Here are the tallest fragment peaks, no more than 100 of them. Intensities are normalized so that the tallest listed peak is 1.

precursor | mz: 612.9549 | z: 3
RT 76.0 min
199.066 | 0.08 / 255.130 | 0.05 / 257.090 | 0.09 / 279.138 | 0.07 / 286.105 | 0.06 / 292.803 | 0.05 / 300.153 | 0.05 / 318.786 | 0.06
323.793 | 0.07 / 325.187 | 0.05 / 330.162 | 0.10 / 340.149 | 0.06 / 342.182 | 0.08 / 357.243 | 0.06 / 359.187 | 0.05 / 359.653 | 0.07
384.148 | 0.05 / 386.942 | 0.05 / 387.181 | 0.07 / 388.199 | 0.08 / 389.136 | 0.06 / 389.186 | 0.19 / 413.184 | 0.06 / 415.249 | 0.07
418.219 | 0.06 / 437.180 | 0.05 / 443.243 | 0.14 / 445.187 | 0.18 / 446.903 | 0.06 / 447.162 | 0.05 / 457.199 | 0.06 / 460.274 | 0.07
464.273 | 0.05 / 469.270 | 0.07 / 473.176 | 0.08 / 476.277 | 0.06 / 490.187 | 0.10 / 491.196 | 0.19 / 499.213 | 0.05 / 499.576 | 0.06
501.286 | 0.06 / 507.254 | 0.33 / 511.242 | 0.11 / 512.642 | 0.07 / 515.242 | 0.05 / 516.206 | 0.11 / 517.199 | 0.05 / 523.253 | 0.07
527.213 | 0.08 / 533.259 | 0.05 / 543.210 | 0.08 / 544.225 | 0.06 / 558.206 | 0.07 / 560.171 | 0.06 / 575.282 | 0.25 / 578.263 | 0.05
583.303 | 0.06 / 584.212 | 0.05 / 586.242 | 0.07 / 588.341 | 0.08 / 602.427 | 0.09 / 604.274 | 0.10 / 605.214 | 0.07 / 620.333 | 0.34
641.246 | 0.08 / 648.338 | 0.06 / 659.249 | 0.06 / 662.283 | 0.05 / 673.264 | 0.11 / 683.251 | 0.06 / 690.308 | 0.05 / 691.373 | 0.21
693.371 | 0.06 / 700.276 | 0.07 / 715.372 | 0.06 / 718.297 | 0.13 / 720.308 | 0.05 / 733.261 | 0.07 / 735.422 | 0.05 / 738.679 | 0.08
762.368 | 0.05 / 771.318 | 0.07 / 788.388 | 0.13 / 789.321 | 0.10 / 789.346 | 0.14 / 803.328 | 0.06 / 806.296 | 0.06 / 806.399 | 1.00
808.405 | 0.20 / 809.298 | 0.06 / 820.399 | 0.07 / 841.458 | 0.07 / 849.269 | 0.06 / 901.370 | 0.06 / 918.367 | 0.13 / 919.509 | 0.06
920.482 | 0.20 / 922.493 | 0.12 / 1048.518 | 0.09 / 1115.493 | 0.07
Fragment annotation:
| m/z | ion |
|---|---|
| 507.254 | y4 |
| 620.333 | y5 |
| 691.373 | y6 |
| 806.399 | y7 |
| 1048.518 | y9 |
| 490.187 | b4 |
| 718.297 | b6 |
| 789.346 | b7 |
| 918.367 | b8 |
| 388.199 | y3-H2O |
| 389.186 | y3-NH3 |
| 788.388 | y7-H2O |
| 700.276 | b6-H2O |
| 771.318 | b7-H2O |
| 690.308 | a6 |
| 300.153 | internal LDA |
| 330.162 | internal LTD |
| 443.243 | internal LTDL |
| 445.187 | internal TDLD |
Sequences that fit:
  C[+57.0215]LTDLDAEIDALTQMK - fairly high, 90%
Monoisotopic mass: 1835.8645 Da
Mass error: -11.8 ppm
Matched intensity: 37%
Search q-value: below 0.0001

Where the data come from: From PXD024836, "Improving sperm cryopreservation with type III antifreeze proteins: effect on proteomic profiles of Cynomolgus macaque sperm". The study asks how antifreeze protein III (AFP III) protects cynomolgus macaque sperm during cryopreservation. Sperm proteomes of three groups were compared: fresh sperm, sperm frozen-thawed without AFP III, and sperm frozen-thawed with 0.1 µg/ml AFP III. Washed sperm were sonicated in lysis buffer, and protein was quantified by BCA and digested with trypsin. Peptides were separated on a 25 cm C18 column with a nanoElute UHPLC and analysed label-free on a timsTOF Pro in PASEF mode. Sample details: organism: Macaca fascicularis; material: sperm. The proteins were cleaved with trypsin. MS/MS acquired on timsTOF Pro.